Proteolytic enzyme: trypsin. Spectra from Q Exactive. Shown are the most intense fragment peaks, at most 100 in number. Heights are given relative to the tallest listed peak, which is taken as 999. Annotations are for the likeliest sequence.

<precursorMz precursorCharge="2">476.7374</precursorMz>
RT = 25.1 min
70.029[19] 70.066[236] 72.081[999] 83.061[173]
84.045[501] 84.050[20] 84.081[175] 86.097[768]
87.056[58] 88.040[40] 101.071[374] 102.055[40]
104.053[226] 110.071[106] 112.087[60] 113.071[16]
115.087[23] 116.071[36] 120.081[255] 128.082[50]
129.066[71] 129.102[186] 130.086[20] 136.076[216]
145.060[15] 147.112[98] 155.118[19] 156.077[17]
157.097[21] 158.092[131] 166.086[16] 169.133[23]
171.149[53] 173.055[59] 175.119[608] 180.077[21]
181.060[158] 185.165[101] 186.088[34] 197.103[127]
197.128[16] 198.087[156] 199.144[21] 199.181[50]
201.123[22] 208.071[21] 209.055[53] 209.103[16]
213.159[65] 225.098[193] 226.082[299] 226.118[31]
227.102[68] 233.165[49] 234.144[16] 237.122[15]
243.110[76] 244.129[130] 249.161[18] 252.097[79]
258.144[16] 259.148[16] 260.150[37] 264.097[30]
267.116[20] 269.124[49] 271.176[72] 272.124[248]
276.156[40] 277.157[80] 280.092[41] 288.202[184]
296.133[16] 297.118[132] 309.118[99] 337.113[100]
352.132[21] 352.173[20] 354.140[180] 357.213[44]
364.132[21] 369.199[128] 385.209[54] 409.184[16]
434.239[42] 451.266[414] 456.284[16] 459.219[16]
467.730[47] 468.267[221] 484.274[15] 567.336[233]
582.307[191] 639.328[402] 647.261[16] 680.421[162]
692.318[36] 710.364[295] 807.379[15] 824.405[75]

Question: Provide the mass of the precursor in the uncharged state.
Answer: 951.460 Da, from (m/z − 1.00728) × 2.

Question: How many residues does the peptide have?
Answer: It has 8 residues.

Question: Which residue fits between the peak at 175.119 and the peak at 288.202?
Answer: The observed gap, 113.083, agrees with the residue mass of leucine or isoleucine (L/I), 113.084.

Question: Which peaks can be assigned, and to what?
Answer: 175.119 y(1) +R, 288.202 y(2) +L, 451.266 y(3) +Y, 582.307 y(4) +M, 639.328 y(5) +G, 710.364 y(6) +A, 824.405 y(7) +N, 243.110 b(2) +QN, 158.092 y(1)-NH3, 271.176 y(2)-NH3, 434.239 y(3)-NH3, 807.379 y(7)-NH3, 225.098 b(2)-H2O, 226.082 b(2)-NH3, 296.133 b(3)-H2O, 297.118 b(3)-NH3, 354.140 b(4)-NH3, 647.261 b(6)-H2O, 101.071 a(1), 467.730 precursor-H2O 2+, 129.066 AG internal, 186.088 NA internal, 249.161 YL-CO internal, 277.157 YL internal, 352.132 GMY internal, 84.045 imm Q-NH3, 86.097 imm L/I, 87.056 imm N, 104.053 imm M, 112.087 imm R-NH3, 136.076 imm Y

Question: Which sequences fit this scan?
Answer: QNAGMYLR
Confidence: very strong